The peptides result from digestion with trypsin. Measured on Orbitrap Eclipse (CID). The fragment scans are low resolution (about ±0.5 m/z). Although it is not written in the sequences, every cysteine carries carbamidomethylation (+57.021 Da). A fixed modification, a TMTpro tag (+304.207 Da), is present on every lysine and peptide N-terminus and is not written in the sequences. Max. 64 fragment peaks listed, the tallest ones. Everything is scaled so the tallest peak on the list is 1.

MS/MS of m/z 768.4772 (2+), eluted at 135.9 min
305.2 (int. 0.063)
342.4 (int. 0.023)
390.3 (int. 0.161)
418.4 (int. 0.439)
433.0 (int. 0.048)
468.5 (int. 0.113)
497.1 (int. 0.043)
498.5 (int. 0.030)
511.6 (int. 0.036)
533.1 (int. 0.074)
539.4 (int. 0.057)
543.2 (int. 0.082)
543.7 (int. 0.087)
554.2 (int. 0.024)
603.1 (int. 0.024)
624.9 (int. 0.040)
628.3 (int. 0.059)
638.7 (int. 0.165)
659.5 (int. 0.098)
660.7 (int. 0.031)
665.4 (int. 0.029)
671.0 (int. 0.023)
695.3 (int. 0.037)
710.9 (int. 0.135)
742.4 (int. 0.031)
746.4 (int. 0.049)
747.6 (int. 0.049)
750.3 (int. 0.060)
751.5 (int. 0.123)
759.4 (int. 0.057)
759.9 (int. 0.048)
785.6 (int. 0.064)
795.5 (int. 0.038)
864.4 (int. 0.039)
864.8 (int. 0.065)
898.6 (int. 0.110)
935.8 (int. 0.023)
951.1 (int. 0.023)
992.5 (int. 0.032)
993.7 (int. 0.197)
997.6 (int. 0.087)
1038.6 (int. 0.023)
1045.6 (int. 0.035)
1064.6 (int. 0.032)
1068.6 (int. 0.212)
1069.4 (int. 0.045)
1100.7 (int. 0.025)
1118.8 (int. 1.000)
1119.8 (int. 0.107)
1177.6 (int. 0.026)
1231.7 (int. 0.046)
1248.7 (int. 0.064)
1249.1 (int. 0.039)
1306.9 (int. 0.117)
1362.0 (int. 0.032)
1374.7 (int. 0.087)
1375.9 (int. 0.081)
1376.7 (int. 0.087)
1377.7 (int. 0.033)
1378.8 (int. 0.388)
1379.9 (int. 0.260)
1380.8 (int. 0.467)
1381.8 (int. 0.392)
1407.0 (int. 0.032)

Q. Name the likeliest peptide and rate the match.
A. YAVLLEALALR
Reliability: very strong

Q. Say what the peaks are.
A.
- y10, 1068.6
- b6, 993.7
- b3, 638.7
- b4, 751.5
- b1, 468.5
- y8, 898.6
- y5, 543.7
- y9, 997.6
- b5, 864.8
- b9, 1248.7
- y7, 785.6
- b2, 539.4
- y10 M+1, 1069.4
- a2, 511.6
- b7, 1064.6
- b10, 1362.0
- y3-NH3, 342.4